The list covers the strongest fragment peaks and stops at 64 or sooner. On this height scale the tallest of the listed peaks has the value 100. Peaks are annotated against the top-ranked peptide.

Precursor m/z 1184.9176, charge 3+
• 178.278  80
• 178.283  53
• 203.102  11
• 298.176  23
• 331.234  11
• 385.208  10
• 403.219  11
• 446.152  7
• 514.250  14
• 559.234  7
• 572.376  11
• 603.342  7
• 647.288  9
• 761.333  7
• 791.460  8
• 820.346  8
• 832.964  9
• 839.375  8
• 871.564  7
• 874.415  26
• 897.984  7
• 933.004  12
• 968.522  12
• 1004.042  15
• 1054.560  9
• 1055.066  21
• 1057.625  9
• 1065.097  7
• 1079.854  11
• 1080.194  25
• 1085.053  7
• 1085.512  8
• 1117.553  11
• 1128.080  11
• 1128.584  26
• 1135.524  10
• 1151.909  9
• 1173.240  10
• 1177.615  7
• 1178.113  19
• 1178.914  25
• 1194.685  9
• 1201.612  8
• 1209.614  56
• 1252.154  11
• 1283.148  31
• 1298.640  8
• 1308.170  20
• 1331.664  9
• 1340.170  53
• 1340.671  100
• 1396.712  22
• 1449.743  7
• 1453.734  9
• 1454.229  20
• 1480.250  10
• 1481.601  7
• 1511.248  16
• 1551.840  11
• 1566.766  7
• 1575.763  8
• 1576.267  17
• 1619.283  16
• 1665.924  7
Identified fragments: 1340.67 y(25)^2 M+1 | 1209.61 y(23)^2 | 1340.17 y(25)^2 | 1283.15 y(24)^2 | 1128.58 y(22)^2 M+1 | 874.42 b(8) | 1080.19 y(30)^3 M+1 | 1178.91 prec-H2O^3 | 298.18 b(3)-H2O | 1396.71 y(26)^2 | 1055.07 y(21)^2 M+1 | 1454.23 y(27)^2 M+1 | 1308.17 y(25)-CH4SO^2 | 1178.11 y(23)-CH4SO^2 M+1 | 1576.27 y(29)^2 M+1 | 1511.25 y(28)^2 | 1619.28 y(30)^2 | 1004.04 y(20)^2 | 514.25 b(5)-H2O | 968.52 y(19)^2 | 933.00 y(18)^2 | 1117.55 y(31)^3 | 1128.08 y(22)^2 | 203.10 b(2) | 331.23 y(3) | 403.22 b(4) | 1551.84 y(15) | 572.38 y(6) | 1079.85 y(30)^3 | 385.21 b(4)-H2O | 1135.52 b(10) | 832.96 y(16)^2 | 647.29 b(6) | 1054.56 y(21)^2 | 1057.63 y(11) | 1453.73 y(27)^2 | 1194.69 y(12) | 1331.66 y(25)-NH3^2 | 1575.76 y(29)^2 | 1177.62 y(23)-CH4SO^2 | 1566.77 y(29)-H2O^2 | 871.56 y(9) | 761.33 b(7) | 446.15 internal SEN(deam)N
Candidate: TTISEN(deam)NLNFYM(ox)TAAAELLEDHDAVTVVAAAIK [0.90] / TTISENN(deam)LNFYM(ox)TAAAELLEDHDAVTVVAAAIK [0.10]
Positional isomers that this scan does not fully resolve.
Formula: C155H246N38O55S; Calculated monoisotopic mass: 3551.7341 Da; Taxon: Bacillus subtilis; Neutral mass: 3551.731 Da; Stretches of unproven order: A16-E17, L19-D21, D23-A24, V25-V27, V28-A30, A31-K33

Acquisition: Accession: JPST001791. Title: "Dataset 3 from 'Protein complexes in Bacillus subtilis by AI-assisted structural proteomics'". organism=Bacillus subtilis subsp. subtilis str. 168. Conditions of this sample: strain: 168; material: cells, soluble proteome; treatment: in-cell crosslinking with DSSO; extract: crosslinked peptides enriched by cation exchange and size exclusion chromatography. Digestion was done with trypsin. Recorded on Orbitrap Fusion Lumos.